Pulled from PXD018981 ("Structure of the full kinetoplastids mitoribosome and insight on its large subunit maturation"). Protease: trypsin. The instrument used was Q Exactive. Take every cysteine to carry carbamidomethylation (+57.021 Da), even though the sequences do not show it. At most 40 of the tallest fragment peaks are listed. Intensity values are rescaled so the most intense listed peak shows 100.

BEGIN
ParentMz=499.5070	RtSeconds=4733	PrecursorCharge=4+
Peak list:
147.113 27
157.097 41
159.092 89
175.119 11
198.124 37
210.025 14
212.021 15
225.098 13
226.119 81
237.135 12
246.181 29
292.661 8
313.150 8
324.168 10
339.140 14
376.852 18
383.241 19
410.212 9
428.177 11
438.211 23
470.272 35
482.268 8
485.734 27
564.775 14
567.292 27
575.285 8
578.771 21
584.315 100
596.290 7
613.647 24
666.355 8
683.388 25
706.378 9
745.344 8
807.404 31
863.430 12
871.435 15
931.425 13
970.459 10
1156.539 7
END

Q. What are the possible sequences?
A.
  GVPQSDGERLSWVNSHVK (prob. 99%)

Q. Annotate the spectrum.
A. 147.11 (y1 +K) | 246.18 (y2 +V) | 383.24 (y3 +H) | 470.27 (y4 +S) | 584.32 (y5 +N) | 292.66 (y5++) | 683.39 (y6 +V) | 706.38 (y12++) | 807.40 (y14++ +SD) | 871.44 (y15++ +Q) | 613.65 (y16+++ +P) | 157.10 (b2 +GV) | 567.29 (y5-NH3) | 666.36 (y6-NH3) | 198.12 (internal-PQ-CO) | 225.10 (internal-SH) | 226.12 (internal-PQ) | 237.14 (internal-HV) | 313.15 (internal-PQS) | 324.17 (internal-SHV) | 339.14 (internal-NSH) | 428.18 (internal-PQSD) | 438.21 (internal-VNSH) | 159.09 (imm W)

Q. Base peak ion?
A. The peak at m/z 584.315 is the ion y5, which here means the last 5 residues (NSHVK), charge 1+.

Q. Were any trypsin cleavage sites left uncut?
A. Missed after R9; count 1.

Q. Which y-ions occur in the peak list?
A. y1, y2, y3, y4, y5, y6, y12, y14, y15 and y16.